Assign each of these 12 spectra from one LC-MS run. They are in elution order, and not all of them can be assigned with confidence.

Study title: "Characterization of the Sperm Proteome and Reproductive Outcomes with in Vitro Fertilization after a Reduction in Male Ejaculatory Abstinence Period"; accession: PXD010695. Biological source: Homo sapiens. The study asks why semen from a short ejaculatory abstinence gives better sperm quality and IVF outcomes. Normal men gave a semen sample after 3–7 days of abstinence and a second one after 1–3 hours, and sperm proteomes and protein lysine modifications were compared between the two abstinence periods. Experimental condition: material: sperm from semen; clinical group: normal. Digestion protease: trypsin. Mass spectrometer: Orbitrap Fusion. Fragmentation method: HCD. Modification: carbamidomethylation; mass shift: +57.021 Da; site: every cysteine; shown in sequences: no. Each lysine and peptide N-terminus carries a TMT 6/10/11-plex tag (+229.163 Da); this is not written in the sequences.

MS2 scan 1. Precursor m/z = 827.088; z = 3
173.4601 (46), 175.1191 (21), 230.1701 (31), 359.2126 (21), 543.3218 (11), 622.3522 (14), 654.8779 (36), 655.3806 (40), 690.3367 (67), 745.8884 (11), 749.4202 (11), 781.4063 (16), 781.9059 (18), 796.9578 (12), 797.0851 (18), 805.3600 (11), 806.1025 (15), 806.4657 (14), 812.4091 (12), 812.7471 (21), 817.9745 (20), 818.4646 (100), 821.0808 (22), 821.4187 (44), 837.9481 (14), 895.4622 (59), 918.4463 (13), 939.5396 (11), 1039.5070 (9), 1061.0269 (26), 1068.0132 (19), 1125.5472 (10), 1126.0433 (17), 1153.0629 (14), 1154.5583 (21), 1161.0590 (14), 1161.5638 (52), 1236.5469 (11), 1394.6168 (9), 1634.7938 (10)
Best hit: EGPNKTGTSCALDCGAGIGR, probability 0.99
Molecular formula: C95[13C]8H173N29[15N]2O35S2; Calculated mass: 2478.2361 Da; Precursor neutral mass: 2478.242 Da; Residues the ladder does not order: G2-T6, G7-T8, S9-C10, C14-A16, I18-G19
Assigned peaks: y1 at 175.12, whole tag at 230.17, b1 at 359.21, b6++ at 543.32, b8++ at 622.35, y7 at 690.34, b10++ at 745.89, b11++ at 781.41, b11++ iso1 at 781.91, y8 at 805.36, precursor-H2O+++ at 821.08, precursor-NH3+++ at 821.42, b12++ at 837.95, b13++ at 895.46, y9 at 918.45, b16++ at 1039.51, y19++ at 1061.03, b17++ at 1068.01, b19++ at 1153.06, y12 at 1236.55, y14 at 1394.62

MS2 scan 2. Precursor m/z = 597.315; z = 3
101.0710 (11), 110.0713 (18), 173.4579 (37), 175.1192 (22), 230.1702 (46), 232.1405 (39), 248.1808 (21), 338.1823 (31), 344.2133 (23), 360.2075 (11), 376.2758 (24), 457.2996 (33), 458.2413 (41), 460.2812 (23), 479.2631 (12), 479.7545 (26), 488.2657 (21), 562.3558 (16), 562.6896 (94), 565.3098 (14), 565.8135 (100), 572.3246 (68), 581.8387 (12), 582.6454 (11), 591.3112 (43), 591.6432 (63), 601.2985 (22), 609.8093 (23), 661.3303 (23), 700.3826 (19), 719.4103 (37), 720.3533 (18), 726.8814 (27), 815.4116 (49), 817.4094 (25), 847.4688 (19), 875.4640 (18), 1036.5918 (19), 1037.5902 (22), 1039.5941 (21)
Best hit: LGERDDTIPPEYR, probability 0.50
Precursor neutral mass: 1788.923 Da
Assigned peaks: y1 at 175.12, whole tag at 230.17, y2 at 338.18, b6++ at 458.24, b8++ at 565.31, precursor-H2O+++ at 591.31, precursor-NH3+++ at 591.64, y5 at 661.33, b11++ at 726.88, y7 at 875.46

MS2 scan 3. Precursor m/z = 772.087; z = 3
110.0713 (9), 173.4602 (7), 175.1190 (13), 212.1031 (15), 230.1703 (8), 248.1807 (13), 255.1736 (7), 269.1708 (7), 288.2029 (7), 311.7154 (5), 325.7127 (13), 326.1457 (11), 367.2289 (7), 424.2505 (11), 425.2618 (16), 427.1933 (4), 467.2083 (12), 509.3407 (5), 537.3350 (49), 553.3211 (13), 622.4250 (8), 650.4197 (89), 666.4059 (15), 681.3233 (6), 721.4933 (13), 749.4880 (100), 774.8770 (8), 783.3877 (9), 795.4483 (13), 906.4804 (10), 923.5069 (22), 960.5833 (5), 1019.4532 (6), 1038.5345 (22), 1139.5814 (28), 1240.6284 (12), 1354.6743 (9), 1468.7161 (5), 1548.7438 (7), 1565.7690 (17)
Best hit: HGLLVPNNTTDQELQHIR, probability 0.99
Molecular formula: C97[13C]4H165N30[15N]O31; Calculated mass: 2313.2392 Da; Precursor neutral mass: 2313.239 Da; Residues the ladder does not order: none
Assigned peaks: H immonium at 110.07, y1 at 175.12, PN internal at 212.10, whole tag at 230.17, b3++ at 269.17, y2 at 288.20, b4++ at 325.71, PNN internal at 326.15, b1 at 367.23, b2 at 424.25, y3 at 425.26, PNNT internal at 427.19, a3 at 509.34, b3 at 537.34, y4 at 553.32, a4 at 622.43, b4 at 650.42, y5 at 666.41, a5 at 721.49, b5 at 749.49, y13-NH3++ at 774.88, y13++ at 783.39, y6 at 795.45, y7-NH3 at 906.48, y7 at 923.51, b7 at 960.58, y8 at 1038.53, y9 at 1139.58, y10 at 1240.63, y11 at 1354.67, y12 at 1468.72, y13-NH3 at 1548.74, y13 at 1565.77

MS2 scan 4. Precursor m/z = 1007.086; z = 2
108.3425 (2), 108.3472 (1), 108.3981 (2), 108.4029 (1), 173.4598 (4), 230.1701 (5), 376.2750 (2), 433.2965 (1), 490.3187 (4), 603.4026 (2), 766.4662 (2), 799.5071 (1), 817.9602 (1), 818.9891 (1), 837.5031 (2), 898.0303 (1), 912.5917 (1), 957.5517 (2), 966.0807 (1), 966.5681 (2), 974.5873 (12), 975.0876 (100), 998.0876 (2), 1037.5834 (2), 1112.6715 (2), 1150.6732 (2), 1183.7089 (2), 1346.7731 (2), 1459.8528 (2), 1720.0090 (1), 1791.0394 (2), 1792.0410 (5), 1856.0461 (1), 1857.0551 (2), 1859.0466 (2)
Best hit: M(+15.99)KEIAEAYLGGK, probability 0.90
Molecular formula: C82[13C]12H156N17[15N]3O25S; Calculated mass: 2012.1585 Da; Precursor neutral mass: 2012.157 Da; Residues the ladder does not order: K2-E3, A5-E6
Assigned peaks: whole tag at 230.17, y1 at 376.28, y2 at 433.30, y3 at 490.32, y4 at 603.40, y5 at 766.47, b3-CH4SO at 799.51, y11++ at 818.99, y6 at 837.50, b4-CH4SO at 912.59, precursor-CH4SO++ at 975.09, precursor-H2O++ at 998.09, y8 at 1037.58, b6-CH4SO at 1112.67, y9 at 1150.67, b7-CH4SO at 1183.71, b8-CH4SO at 1346.77, b9-CH4SO at 1459.85

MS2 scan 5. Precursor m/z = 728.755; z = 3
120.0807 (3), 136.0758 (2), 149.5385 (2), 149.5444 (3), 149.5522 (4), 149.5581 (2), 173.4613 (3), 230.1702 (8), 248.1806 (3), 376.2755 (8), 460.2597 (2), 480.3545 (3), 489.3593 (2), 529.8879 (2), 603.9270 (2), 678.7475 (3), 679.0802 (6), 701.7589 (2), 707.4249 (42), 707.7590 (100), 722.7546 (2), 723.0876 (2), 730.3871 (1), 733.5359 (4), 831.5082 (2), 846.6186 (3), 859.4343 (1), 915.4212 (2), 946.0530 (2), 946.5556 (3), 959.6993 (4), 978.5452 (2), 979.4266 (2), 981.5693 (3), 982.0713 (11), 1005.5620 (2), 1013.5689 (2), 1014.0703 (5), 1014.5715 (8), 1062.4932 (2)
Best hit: TEM(+15.99)ENEFVLIKK, probability 0.90
Molecular formula: C90[13C]12H169N18[15N]3O28S; Calculated mass: 2183.2480 Da; Precursor neutral mass: 2183.243 Da; Residues the ladder does not order: T1-E2, M3-E6
Assigned peaks: F immonium at 120.08, whole tag at 230.17, y1 at 376.28, b2 at 460.26, y4++ at 480.35, y5++ at 529.89, precursor-CH4SO+++ at 707.42, precursor-CH4SO+++ iso1 at 707.76, precursor-H2O+++ at 722.75, precursor-NH3+++ at 723.09, y2 at 733.54, y3 at 846.62, b6-CH4SO at 915.42, y4 at 959.70, b6 at 979.43, b7-CH4SO at 1062.49

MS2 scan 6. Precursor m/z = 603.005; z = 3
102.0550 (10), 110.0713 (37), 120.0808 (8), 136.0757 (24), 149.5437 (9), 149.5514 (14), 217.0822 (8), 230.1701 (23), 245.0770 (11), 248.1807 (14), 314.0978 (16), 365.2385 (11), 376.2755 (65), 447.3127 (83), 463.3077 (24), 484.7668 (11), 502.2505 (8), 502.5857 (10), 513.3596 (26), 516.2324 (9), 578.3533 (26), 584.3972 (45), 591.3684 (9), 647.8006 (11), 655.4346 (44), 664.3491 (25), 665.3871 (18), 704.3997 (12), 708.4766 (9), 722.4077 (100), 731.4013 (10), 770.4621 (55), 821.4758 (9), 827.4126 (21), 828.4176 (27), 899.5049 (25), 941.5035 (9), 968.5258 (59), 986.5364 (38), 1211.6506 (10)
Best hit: GILAADESVGSMAK, probability 0.99
Molecular formula: C72[13C]8H137N17[15N]2O25S; Calculated mass: 1805.9963 Da; Precursor neutral mass: 1805.993 Da; Residues the ladder does not order: G1-L3
Assigned peaks: E immonium at 102.06, ES internal at 217.08, whole tag at 230.17, DE internal at 245.08, y1 at 376.28, y2 at 447.31, b3 at 513.36, y3 at 578.35, b4 at 584.40, b5 at 655.43, y4 at 665.39, y5-H2O at 704.40, y5 at 722.41, b6 at 770.46, y6 at 821.48, b7 at 899.50, b8-H2O at 968.53, b8 at 986.54, b11-H2O at 1211.65

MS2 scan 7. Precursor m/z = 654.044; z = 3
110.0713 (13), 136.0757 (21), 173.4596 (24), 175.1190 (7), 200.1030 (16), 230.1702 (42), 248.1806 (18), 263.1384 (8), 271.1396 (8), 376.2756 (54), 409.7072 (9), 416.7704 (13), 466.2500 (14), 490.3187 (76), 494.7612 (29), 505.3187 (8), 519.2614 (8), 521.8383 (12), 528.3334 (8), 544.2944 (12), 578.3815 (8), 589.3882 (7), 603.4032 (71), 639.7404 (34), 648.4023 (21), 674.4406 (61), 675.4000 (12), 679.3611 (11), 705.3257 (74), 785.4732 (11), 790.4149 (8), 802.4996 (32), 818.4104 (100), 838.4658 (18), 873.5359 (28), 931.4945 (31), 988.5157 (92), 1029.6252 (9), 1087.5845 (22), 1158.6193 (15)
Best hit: SSDGEIIGVAQAINK, probability 0.99
Molecular formula: C79[13C]8H148N20[15N]2O28; Calculated mass: 1959.1043 Da; Precursor neutral mass: 1959.110 Da; Residues the ladder does not order: S1-D3, G4-E5
Assigned peaks: AQ internal at 200.10, whole tag at 230.17, AQA internal at 271.14, y1 at 376.28, y2 at 490.32, b3 at 519.26, y3 at 603.40, y4 at 674.44, b5 at 705.33, y5-NH3 at 785.47, a6 at 790.41, y5 at 802.50, b6 at 818.41, y6 at 873.54, b7 at 931.49, b8 at 988.52, y8 at 1029.63, b9 at 1087.58, b10 at 1158.62

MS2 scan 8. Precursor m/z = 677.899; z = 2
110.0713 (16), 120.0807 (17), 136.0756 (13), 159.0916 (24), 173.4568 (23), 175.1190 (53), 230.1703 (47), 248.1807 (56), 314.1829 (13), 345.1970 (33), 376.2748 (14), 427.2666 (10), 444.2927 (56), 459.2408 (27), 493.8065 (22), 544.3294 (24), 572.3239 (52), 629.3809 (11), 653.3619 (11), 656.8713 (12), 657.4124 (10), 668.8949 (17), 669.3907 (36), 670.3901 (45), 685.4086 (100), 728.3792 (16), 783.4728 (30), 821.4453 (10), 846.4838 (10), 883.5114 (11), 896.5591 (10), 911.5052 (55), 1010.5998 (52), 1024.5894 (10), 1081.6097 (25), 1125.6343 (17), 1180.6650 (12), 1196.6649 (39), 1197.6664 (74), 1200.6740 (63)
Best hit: DNILPELGVR, probability 0.99
Molecular formula: C57[13C]4H104N15[15N]O18; Calculated mass: 1353.7819 Da; Precursor neutral mass: 1353.783 Da; Residues the ladder does not order: P5-E6
Assigned peaks: y1 at 175.12, whole tag at 230.17, y3-NH3 at 314.18, b1 at 345.20, y4-NH3 at 427.27, y4 at 444.29, b2 at 459.24, a3 at 544.33, b3 at 572.32, y6-NH3 at 653.36, a4 at 657.41, precursor-H2O++ at 668.89, precursor-NH3++ at 669.39, y6 at 670.39, b4 at 685.41, y7 at 783.47, a6 at 883.51, y8 at 896.56, b6 at 911.51, y9 at 1010.60, b7 at 1024.59, b8 at 1081.61

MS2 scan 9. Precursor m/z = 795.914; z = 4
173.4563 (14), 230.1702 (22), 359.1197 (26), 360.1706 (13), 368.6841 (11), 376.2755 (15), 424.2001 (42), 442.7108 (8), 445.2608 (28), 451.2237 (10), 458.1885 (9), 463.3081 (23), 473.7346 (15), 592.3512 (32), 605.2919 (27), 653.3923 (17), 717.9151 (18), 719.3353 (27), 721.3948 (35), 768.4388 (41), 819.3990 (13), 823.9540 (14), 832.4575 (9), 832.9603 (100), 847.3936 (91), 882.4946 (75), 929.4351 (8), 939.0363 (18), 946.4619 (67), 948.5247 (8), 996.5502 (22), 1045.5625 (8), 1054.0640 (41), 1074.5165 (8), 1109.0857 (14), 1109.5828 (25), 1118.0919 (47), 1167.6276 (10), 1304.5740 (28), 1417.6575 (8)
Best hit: SQCNQVQDDLVETEKNLEESK, probability 0.99
Molecular formula: C124[13C]12H225N32[15N]3O49S; Calculated mass: 3179.6225 Da; Precursor neutral mass: 3179.627 Da; Residues the ladder does not order: S1-Q2, N16-L17
Assigned peaks: whole tag at 230.17, QDD internal at 359.12, y1 at 376.28, b2 at 445.26, VQDD internal at 458.19, y2 at 463.31, y3 at 592.35, b3 at 605.29, y7++ at 653.39, y8++ at 717.92, b4 at 719.34, y4 at 721.39, y9++ at 768.44, a5 at 819.40, y10-H2O++ at 823.95, y10++ at 832.96, b5 at 847.39, y11++ at 882.49, b6-NH3 at 929.44, y12++ at 939.04, b6 at 946.46, y6 at 948.52, y13++ at 996.55, y14++ at 1054.06, b7 at 1074.52, y15-H2O++ at 1109.09, y15-NH3++ at 1109.58, y15++ at 1118.09, y16++ at 1167.63, b9 at 1304.57, b10 at 1417.66

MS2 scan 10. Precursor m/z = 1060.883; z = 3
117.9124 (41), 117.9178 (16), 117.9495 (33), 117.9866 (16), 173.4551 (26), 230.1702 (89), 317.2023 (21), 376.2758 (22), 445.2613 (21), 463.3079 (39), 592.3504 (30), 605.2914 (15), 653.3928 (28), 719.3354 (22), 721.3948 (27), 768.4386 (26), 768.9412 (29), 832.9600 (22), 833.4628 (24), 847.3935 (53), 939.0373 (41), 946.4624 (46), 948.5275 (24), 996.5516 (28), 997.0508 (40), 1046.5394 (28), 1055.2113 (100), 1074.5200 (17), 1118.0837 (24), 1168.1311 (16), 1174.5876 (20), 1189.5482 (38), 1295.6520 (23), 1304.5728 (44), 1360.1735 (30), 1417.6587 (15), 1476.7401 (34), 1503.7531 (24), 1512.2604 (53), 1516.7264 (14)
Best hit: SQCNQVQDDLVETEKNLEESK, probability 0.99
Molecular formula: C124[13C]12H225N32[15N]3O49S; Calculated mass: 3179.6225 Da; Precursor neutral mass: 3179.627 Da; Residues the ladder does not order: T13-E14, N16-L17
Assigned peaks: whole tag at 230.17, b1 at 317.20, y1 at 376.28, b2 at 445.26, y2 at 463.31, y3 at 592.35, b3 at 605.29, y7++ at 653.39, b4 at 719.34, y4 at 721.39, y9++ at 768.44, y9++ iso1 at 768.94, y10++ at 832.96, y10++ iso1 at 833.46, b5 at 847.39, y12++ at 939.04, b6 at 946.46, y6 at 948.53, y13++ at 996.55, y13++ iso1 at 997.05, precursor-NH3+++ at 1055.21, b7 at 1074.52, y15++ at 1118.08, b8 at 1189.55, b9 at 1304.57, y19-NH3++ at 1360.17, b10 at 1417.66, b11 at 1516.73

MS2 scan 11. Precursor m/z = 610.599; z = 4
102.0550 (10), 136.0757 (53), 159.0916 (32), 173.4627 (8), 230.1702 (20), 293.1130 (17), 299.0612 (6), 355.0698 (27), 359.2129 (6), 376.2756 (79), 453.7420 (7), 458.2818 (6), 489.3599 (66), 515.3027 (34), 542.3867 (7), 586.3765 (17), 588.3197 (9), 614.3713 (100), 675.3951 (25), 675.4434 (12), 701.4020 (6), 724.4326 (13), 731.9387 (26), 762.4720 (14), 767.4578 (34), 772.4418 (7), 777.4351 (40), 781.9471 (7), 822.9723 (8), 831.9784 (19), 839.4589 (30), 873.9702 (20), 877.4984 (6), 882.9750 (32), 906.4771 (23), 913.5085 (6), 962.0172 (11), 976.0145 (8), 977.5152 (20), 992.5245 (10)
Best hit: EVGVYEALKDDSWLK, probability 0.99
Molecular formula: C104[13C]12H182N21[15N]3O32; Calculated mass: 2438.3666 Da; Precursor neutral mass: 2438.367 Da; Residues the ladder does not order: none
Assigned peaks: E immonium at 102.06, Y immonium at 136.08, W immonium at 159.09, whole tag at 230.17, YE internal at 293.11, b1 at 359.21, y1 at 376.28, b2 at 458.28, y2 at 489.36, b3 at 515.30, ALK internal at 542.39, a4 at 586.38, KDD internal at 588.32, b4 at 614.37, y7++ at 675.40, y3 at 675.44, LKDD internal at 701.40, b9++ at 724.43, y8++ at 731.94, y4 at 762.47, y9++ at 767.46, b5 at 777.44, b10++ at 781.95, y10-H2O++ at 822.97, y10++ at 831.98, b11++ at 839.46, b12-H2O++ at 873.97, y5 at 877.50, b12++ at 882.98, b6 at 906.48, y11++ at 913.51, b13++ at 976.01, b7 at 977.52, y6 at 992.52

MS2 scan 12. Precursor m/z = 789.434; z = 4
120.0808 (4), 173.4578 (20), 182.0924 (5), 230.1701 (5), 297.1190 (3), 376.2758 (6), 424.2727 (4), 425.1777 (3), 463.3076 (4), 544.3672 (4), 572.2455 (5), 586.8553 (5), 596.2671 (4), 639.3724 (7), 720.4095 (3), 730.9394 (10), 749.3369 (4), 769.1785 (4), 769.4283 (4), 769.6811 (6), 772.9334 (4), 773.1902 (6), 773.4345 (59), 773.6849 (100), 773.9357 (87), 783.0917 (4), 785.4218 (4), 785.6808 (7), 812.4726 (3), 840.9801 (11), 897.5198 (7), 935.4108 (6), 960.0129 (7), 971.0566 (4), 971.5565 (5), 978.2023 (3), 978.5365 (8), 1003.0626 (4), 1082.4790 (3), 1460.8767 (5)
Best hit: NLFNQWKQNATDIM(+15.99)EAMLKR, probability 0.55; NLFNQWKQNATDIMEAM(+15.99)LKR, probability 0.05
Precursor neutral mass: 3153.707 Da
Assigned peaks, assuming the first: F immonium at 120.08, whole tag at 230.17, y5++ at 424.27, precursor-CH4SO++++ at 773.43, precursor-CH4SO++++ iso1 at 773.68, precursor-CH4SO++++ iso2 at 773.94, b12++ at 960.01